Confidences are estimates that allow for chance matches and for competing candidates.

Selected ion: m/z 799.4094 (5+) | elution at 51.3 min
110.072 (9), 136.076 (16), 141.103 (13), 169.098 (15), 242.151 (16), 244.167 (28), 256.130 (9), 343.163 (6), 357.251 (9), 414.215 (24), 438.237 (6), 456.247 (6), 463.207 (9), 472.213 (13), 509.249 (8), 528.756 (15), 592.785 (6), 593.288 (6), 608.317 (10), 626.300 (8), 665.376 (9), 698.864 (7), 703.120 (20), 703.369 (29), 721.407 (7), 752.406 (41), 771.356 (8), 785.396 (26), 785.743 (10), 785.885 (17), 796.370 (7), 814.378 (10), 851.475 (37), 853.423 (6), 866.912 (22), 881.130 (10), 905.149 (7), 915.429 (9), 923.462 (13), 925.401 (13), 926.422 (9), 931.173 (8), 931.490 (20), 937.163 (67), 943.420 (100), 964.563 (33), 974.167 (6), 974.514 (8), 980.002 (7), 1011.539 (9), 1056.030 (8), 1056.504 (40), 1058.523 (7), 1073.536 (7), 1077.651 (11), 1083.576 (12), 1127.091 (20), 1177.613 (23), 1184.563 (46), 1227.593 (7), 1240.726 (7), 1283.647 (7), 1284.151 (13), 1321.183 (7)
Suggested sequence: LYHPDSTELQPASSLTSGSPERAEAQYLLVSNGHLPK
Estimated probability: 0.99
Modified residues: none; Matched intensity: 70%; Bond coverage: 18 of 36; Taxon: Homo sapiens; Precursor neutral mass: 3992.011 Da; Order not fixed by the main ion series: L1-H3, P4-D5, S6-T7, P11-A12, S13-L15, G18-S19, P20-Y27, N32-H34, P36-K37
Assigned peaks: 110.072 immonium H, 136.076 immonium Y, 141.103 internal PA-CO, 169.098 internal PA, 242.151 internal LQ, 244.167 y2+, 256.130 internal PAS, 343.163 internal PASS, 357.251 y3+, 414.215 b3+, 456.247 internal PASSL, 463.207 b8-H2O++, 472.213 b8++, 528.756 b9++, 592.785 b10++, 593.288 b10++ 13C, 626.300 b5+, 665.376 y6+, 752.406 y7+, 796.370 b7-H2O+, 814.378 b7+, 851.475 y8+, 881.130 y25+++, 915.429 a8+, 925.401 b8-H2O+, 937.163 y27+++, 943.420 b8+, 964.563 y9+, 1011.539 y18++, 1056.504 b9+, 1077.651 y10+, 1083.576 y20++, 1127.091 y21++, 1177.613 y22++, 1184.563 b10+, 1321.183 y25++

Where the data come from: Source species: Homo sapiens. Proteins were cut into peptides with trypsin. Fragmentation type: HCD.